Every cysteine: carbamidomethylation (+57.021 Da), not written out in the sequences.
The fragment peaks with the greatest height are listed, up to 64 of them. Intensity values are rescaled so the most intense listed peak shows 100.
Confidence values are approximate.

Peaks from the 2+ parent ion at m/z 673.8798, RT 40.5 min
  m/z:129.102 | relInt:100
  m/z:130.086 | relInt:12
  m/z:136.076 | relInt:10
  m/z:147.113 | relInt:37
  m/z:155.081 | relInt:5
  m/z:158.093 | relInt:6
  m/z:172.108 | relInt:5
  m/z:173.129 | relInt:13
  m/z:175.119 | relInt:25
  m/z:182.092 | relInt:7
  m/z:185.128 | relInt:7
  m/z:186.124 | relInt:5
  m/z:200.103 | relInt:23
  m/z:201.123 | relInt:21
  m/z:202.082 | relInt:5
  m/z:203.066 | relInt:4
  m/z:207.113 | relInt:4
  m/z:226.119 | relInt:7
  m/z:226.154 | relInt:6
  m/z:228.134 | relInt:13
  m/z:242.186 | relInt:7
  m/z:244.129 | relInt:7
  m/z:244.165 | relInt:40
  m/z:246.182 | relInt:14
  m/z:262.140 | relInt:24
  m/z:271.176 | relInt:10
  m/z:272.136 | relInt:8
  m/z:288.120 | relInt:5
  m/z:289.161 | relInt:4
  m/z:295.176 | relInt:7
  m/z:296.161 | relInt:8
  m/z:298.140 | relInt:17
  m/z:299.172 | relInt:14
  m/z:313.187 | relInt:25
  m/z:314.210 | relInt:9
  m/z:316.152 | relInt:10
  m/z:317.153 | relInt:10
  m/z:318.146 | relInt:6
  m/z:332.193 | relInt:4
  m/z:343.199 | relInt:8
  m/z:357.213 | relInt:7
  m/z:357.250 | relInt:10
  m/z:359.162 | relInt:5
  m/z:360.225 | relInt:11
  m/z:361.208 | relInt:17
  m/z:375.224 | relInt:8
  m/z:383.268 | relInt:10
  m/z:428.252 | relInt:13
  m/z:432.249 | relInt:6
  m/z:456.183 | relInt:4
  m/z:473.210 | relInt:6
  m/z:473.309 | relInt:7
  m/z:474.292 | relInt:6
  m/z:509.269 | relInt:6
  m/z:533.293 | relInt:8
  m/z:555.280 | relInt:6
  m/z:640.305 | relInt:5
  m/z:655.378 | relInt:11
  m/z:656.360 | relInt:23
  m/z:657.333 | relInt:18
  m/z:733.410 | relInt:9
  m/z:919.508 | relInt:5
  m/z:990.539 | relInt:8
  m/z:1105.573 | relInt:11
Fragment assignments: 147.11 y1, 246.18 y2, 375.22 y3, 432.25 y4, 533.29 y5, 733.41 y7, 919.51 y9, 990.54 y10, 1105.57 y11, 242.19 b2, 357.21 b3, 428.25 b4, 129.10 y1-H2O, 130.09 y1-NH3
Top hit: LKDASVSITGEVK (confidence 99%)
Theoretical neutral mass: 1345.7453 Da
Error: -0.2 ppm
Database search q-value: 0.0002
Species: Treponema denticola
Order not fixed by the main ion series: L1-K2, S5-V6, S7-I8

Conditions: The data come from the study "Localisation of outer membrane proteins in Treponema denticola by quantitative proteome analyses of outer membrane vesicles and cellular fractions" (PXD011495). The sample originates from Treponema denticola ATCC 35405. Experimental condition: strain: ATCC 35405. Digestion protease: trypsin. Acquisition instrument: Q Exactive.